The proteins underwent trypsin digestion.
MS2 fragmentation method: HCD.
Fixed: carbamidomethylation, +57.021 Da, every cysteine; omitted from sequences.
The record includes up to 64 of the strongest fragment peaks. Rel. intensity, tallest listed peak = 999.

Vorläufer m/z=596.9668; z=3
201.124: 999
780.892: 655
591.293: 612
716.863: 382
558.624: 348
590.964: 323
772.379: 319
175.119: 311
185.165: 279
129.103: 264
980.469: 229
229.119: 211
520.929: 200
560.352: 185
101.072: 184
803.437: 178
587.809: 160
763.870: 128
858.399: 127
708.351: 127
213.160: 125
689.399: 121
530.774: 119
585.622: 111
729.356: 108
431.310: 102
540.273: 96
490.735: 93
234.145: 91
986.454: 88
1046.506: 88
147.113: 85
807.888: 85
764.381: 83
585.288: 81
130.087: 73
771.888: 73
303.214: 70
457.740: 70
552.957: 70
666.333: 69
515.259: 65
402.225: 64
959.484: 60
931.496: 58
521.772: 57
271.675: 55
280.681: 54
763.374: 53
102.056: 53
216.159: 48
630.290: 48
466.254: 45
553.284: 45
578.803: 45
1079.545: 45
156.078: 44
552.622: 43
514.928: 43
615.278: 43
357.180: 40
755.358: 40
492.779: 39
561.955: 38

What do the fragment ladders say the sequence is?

The 3+ precursor ion, m/z 596.9668, has neutral mass 1787.879 Da.

y fragments, read from the C-terminus, starting with one water and one proton (19.018):
y1 175.119: +156.101 = R
y2 303.214: +128.095 = K
y3 431.310: +128.096 = K
y4 560.352: +129.042 = E
y5 689.399: +129.047 = E
y6 803.437: +114.038 = N
y7 931.496: +128.059 = Q
Intact peptide (MH+) less the final y ion: 857.39 = a gap (residues unknown)

The b ladder begins at 1.007 (a proton) and is read from the N-terminus:
b2 229.119: +228.112 = a gap that may be D + L/I, or E + V, or M + P (this step gives no order)
b3 357.180: +128.061 = Q
b 729.356: +372.176 = perhaps W + W
b 858.399: +129.043 = E
b 986.454: +128.055 = Q

These steps get as far as (228.112 Da)Q(372.176 Da)EQNEEKKR, leaving the gaps open.

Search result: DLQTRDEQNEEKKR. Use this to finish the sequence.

228.112 = DL (calculated 228.111)
372.176 = TRD (calculated 372.176)
The peptide's calculated mass is 1787.876 Da.

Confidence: very strong
Peak identities: immonium Q at 101.072; immonium E at 102.056; y1 at 175.119; a2 at 201.124; y3++ at 216.159; b2 at 229.119; y4-H2O++ at 271.675; y4++ at 280.681; y2 at 303.214; b3 at 357.180; y6++ at 402.225; y3 at 431.310; y7-NH3++ at 457.740; y7++ at 466.254; y12+++ at 520.929; y8-H2O++ at 521.772; y8++ at 530.774; y13+++ at 558.624; y4 at 560.352; precursor-H2O+++ at 590.964; precursor-NH3+++ at 591.293; b10++ at 615.278; y10++ at 666.333; y5 at 689.399; y11-NH3++ at 708.351; y11++ at 716.863; b6 at 729.356; y12-H2O++ at 771.888; y12-NH3++ at 772.379; y12++ at 780.892; y6 at 803.437; b13++ at 807.888; b7 at 858.399; y7 at 931.496; b8 at 986.454